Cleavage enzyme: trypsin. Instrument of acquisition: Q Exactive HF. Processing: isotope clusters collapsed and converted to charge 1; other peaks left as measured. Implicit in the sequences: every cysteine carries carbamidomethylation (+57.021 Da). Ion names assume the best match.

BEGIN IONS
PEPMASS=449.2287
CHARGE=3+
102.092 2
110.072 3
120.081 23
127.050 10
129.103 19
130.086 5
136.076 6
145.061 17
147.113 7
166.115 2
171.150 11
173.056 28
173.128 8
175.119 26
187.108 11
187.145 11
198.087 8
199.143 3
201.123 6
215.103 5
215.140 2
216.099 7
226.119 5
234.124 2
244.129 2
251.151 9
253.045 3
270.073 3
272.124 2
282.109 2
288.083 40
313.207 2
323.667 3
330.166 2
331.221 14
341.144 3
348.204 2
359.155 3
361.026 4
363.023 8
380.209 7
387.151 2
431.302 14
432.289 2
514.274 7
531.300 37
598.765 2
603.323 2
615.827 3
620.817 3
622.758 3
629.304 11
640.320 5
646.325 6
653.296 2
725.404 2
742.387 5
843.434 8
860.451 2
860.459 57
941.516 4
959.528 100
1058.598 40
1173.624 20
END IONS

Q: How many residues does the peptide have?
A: 12 residues.

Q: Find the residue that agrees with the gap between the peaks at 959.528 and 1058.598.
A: The separation is 99.070, consistent with valine (V) at residue mass 99.068.

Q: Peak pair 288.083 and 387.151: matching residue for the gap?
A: The spacing comes out at 99.068. That corresponds to valine (V), residue mass 99.068.

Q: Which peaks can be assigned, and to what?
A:
ion	m/z
a2	145.06
y2^2	166.12
internal-VV-CO	171.15
b2	173.06
internal-VT-CO	173.13
y1	175.12
internal-DV-CO	187.11
internal-TI-CO	187.15
internal-VV	199.14
internal-VT	201.12
internal-DV	215.10
internal-TI	215.14
b3-H2O	270.07
internal-GDV	272.12
b3	288.08
y5^2	323.67
internal-TID	330.17
y2	331.22
a4	359.16
y6^2	380.21
b4	387.15
y4-NH3	514.27
y4	531.30
y11^2	615.83
y5-NH3	629.30
y5	646.33
y6-NH3	742.39
y7-NH3	843.43
y7	860.46
y8-H2O	941.52
y8	959.53
y9	1058.60
y10	1173.62

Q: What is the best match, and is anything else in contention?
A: DGDVVTIDAERR
Posterior probability: 99%
Alternative assignments: nothing close